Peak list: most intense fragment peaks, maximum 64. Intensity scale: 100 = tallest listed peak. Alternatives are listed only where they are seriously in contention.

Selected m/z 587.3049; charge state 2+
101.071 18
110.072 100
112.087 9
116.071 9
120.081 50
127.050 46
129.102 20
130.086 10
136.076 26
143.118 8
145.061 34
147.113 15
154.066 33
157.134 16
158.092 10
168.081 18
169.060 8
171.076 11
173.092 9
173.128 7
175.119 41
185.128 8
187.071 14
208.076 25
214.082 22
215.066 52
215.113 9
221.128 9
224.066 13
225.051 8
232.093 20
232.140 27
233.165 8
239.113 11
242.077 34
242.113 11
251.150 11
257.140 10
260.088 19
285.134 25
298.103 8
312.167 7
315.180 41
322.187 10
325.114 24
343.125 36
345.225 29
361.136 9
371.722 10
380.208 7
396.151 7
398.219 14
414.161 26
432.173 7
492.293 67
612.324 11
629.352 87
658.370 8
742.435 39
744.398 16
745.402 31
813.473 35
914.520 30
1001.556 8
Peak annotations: 110.07 [immonium H], 112.09 [immonium R-NH3], 120.08 [immonium F], 145.06 [a1], 157.13 [int AL-CO], 158.09 [y1-NH3], 173.09 [int TA], 175.12 [y1], 185.13 [int AL], 215.11 [y2-NH3], 232.09 [a2], 232.14 [y2], 242.08 [b2-H2O], 251.15 [int LH], 257.14 [int HF-CO], 260.09 [b2], 285.13 [int HF], 315.18 [y5++], 322.19 [int ALH], 343.13 [b3-H2O], 345.23 [y3], 361.14 [b3], 371.72 [y6++], 398.22 [int LHF], 414.16 [b4-H2O], 432.17 [b4], 492.29 [y4], 612.32 [y5-NH3], 629.35 [y5], 742.44 [y6], 813.47 [y7], 914.52 [y8], 1001.56 [y9]
Shortlist:
1. [+57.0215]-DSTALHFLGR: more likely than not
2. D[+57.0215]STALHFLGR: less likely
Organism: Equus caballus | Neutral mass: 1172.595 Da

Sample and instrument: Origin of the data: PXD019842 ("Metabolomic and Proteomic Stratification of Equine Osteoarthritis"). The sample comes from Equus caballus. Sample details: material: synovial fluid; extract: native (no depletion). Enzymatic digestion was performed using trypsin. Measured on Q Exactive.